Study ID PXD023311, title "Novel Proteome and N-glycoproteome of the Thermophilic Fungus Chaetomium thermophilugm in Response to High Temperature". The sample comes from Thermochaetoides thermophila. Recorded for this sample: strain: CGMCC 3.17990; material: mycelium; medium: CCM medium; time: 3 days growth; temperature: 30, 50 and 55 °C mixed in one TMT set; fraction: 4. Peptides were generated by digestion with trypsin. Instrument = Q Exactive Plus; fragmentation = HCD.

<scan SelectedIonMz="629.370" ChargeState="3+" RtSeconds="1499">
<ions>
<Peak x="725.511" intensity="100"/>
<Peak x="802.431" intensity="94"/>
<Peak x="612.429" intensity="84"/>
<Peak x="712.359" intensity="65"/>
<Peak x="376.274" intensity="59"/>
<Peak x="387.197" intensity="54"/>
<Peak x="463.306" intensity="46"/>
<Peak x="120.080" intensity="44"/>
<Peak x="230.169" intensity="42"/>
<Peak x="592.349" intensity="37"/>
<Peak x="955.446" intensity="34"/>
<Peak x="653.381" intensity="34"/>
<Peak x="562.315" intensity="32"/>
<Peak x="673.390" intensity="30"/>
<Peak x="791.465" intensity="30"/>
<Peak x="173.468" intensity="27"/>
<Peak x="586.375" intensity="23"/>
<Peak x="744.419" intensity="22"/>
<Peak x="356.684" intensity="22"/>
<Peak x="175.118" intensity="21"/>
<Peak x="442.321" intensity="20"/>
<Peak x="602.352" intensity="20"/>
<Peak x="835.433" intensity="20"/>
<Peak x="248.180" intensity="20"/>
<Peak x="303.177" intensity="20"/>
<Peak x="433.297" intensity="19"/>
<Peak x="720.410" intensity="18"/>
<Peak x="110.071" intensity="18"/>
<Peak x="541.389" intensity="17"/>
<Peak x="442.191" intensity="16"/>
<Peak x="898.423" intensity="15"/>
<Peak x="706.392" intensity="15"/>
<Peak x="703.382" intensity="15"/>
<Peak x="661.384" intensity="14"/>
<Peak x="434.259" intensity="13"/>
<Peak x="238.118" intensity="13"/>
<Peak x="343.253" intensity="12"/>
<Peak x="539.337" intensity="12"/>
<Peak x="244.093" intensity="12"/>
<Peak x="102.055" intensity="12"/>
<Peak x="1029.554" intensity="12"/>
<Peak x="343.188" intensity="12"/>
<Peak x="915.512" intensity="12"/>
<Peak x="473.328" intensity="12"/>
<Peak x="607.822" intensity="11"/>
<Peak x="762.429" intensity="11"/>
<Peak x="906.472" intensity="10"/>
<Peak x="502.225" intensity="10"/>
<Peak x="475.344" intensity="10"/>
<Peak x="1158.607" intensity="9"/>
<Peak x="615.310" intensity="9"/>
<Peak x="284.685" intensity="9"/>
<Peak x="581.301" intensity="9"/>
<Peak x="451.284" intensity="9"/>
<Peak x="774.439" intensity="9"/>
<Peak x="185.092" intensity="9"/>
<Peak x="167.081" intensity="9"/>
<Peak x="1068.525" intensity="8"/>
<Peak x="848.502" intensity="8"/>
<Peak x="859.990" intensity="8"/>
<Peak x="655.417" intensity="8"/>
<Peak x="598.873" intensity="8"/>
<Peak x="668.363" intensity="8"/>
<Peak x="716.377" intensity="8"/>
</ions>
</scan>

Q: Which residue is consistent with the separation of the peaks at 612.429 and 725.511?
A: The peaks are 113.082 apart, matching leucine or isoleucine (L/I) with residue mass 113.084.

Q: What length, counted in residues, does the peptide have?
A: A total of 14 residues.

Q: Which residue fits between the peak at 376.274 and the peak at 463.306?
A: Observed 87.032, residue mass 87.032, matched to serine (S).

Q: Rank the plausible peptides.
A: [TMT6plex]-LVVAIPSAADQESK[TMT6plex]
Reliability: 99%
Next best: none

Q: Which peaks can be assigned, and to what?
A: 376.274 -> y1 +K[TMT6plex], 463.306 -> y2 +S, 592.349 -> y3 +E, 720.410 -> y4 +Q, 835.433 -> y5 +D, 906.472 -> y6 +A, 581.301 -> y9^2+ +PSA, 343.253 -> b1 +[TMT6plex]-L, 442.321 -> b2 +V, 541.389 -> b3 +V, 612.429 -> b4 +A, 725.511 -> b5 +I, 703.382 -> y4-NH3, 442.191 -> int(PSAAD), 102.055 -> imm. E, 230.169 -> whole tag